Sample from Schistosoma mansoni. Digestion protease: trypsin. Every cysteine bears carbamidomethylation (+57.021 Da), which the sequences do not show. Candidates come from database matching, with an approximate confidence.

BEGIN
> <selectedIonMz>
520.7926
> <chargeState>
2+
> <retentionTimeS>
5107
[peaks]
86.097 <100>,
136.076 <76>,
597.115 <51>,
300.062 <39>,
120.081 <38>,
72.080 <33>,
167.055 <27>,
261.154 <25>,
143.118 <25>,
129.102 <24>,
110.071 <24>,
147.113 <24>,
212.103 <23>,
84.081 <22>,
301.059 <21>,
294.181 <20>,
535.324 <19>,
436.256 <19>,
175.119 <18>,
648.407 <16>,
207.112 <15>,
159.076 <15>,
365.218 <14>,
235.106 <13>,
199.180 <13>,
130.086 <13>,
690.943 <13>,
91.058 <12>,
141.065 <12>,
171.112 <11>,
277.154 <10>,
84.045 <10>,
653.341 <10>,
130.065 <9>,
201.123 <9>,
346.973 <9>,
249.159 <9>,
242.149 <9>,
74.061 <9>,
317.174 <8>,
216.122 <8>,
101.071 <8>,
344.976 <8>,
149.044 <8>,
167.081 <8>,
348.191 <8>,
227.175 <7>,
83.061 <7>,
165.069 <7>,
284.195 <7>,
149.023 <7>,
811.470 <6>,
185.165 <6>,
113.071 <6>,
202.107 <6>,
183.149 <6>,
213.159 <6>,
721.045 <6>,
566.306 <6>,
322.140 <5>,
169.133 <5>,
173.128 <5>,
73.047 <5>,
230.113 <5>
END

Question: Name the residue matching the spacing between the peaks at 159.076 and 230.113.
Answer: The spacing comes out at 71.037. That corresponds to alanine (A), residue mass 71.037.

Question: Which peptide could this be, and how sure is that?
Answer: {"ASAYLVAAFK": "almost certain, 99%"}

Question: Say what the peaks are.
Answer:
y_1 +K: 147.113
y_2 +F: 294.181
y_3 +A: 365.218
y_4 +A: 436.256
y_5 +V: 535.324
y_6 +L: 648.407
y_7 +Y: 811.470
b_2 +AS: 159.076
b_3 +A: 230.113
y_1-H2O: 129.102
y_1-NH3: 130.086
y_2-NH3: 277.154
y_3-NH3: 348.191
b_2-H2O: 141.065
b_3-H2O: 212.103
int. VA-CO: 143.118
int. VA: 171.112
int. LV-CO: 185.165
int. AY-CO: 207.112
int. LV: 213.159
int. AY: 235.106
int. VAA: 242.149
int. LVA: 284.195
int. SAY: 322.140
imm. V: 72.080
imm. K-NH3: 84.081
imm. L/I: 86.097
imm. F: 120.081
imm. Y: 136.076

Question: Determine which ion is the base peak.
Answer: The ion observed at m/z 86.097 is imm. L/I. It represents the immonium ion of leucine or isoleucine.

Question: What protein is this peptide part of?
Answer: Dolichyl-diphosphooligosaccharide--protein glycosyltransferase subunit 2 (G4LWX4), residues 258 to 267.

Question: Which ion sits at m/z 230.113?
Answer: You are looking at b_3 at m/z 230.113, which corresponds to the first 3 residues (ASA), charge 1+.

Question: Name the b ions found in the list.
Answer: b2 and b3.